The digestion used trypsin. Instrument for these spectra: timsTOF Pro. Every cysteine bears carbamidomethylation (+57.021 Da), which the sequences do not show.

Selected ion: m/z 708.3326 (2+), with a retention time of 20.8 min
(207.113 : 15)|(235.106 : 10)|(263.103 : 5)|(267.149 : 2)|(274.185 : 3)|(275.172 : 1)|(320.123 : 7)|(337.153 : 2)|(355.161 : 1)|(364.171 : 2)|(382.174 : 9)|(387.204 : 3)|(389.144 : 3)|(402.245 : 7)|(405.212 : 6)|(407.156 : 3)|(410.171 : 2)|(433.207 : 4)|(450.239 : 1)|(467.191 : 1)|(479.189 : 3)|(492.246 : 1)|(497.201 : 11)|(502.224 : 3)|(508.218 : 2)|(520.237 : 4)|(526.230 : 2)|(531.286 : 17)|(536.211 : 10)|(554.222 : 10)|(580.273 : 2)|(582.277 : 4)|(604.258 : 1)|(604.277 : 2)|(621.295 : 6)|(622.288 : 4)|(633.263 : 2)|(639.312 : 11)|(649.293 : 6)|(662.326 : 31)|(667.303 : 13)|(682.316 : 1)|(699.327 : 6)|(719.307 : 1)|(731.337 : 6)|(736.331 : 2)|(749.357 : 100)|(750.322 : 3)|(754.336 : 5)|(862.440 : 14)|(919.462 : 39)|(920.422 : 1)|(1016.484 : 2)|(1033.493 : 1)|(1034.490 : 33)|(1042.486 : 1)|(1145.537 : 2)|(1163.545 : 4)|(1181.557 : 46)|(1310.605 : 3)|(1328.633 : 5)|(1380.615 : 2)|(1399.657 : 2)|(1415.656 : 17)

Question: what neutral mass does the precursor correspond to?
It is 1414.651 Da, since (m/z − 1.00728) × 2 gives that value.

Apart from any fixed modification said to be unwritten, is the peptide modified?
Nope.

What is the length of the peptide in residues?
The peptide is 12 residues long.

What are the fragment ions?
y2 +VR (274.185) | y3 +Q (402.245) | y4 +E (531.286) | y5 +M (662.326) | y6 +S (749.357) | y7 +L (862.440) | y8 +G (919.462) | y9 +D (1034.490) | y10 +F (1181.557) | y11 +F (1328.633) | b2 +SF (235.106) | b3 +F (382.174) | b4 +D (497.201) | b5 +G (554.222) | b6 +L (667.303) | b7 +S (754.336) | y9-H2O (1016.484) | y10-H2O (1163.545) | y10-H2O(2+) (582.277) | y11-H2O (1310.605) | b4-H2O (479.189) | b5-H2O (536.211) | b6-H2O (649.293) | b7-H2O (736.331) | a2 (207.113) | a5 (526.230) | a6 (639.312) | parent-H2O(2+) (699.327) | parent (1415.656) | internal FD (263.103) | internal FDG (320.123) | internal MEQ (389.144) | internal FFD (410.171) | internal FDGL (433.207) | internal FFDG (467.191)

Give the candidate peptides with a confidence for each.
- SFFDGLSMEQVR 99%

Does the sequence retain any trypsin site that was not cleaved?
It has none.

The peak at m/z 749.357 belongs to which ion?
mz=749.357; ion=y6; description=the last 6 residues (SMEQVR), charge 1+

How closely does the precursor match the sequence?
Theory gives m/z 708.3348; the error is then -3.1 ppm.